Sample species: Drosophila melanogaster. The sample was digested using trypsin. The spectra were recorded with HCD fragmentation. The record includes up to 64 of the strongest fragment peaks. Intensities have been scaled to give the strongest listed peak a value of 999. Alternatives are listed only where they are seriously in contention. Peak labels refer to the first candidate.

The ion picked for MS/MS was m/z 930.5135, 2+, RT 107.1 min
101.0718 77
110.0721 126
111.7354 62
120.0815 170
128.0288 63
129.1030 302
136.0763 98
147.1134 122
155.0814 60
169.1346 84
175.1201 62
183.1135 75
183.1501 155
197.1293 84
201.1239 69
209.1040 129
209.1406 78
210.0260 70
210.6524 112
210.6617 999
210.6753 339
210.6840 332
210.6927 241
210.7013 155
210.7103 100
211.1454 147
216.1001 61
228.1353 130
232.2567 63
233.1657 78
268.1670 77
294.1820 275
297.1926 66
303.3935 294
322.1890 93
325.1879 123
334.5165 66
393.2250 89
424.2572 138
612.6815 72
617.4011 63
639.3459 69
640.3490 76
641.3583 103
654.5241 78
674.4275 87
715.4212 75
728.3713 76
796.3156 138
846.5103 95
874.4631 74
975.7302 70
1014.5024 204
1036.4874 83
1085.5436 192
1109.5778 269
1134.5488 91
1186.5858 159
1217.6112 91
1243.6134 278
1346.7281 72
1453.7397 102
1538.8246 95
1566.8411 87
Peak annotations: 129.1030 is y1-H2O; 1243.6134 is b13; 294.1820 is y2; 1014.5024 is b10; 1085.5436 is b11; 120.0815 is imm F; 1186.5858 is b12; 147.1134 is y1; 1453.7397 is b15; 846.5103 is y8; 1566.8411 is b16; 674.4275 is y6; 268.1670 is internal-GPL; 617.4011 is y5
Potential peptides:
1. GGMSREPVTVATGPLIFK: 0.90
Formula: C83H138N22O24S | Theoretical neutral mass: 1858.9975 Da | Error: +8.0 ppm | Share of listed intensity explained: 26% | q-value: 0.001 | Observed mass: 1859.012 Da | Order taken from the database: G1-V10, P14-L15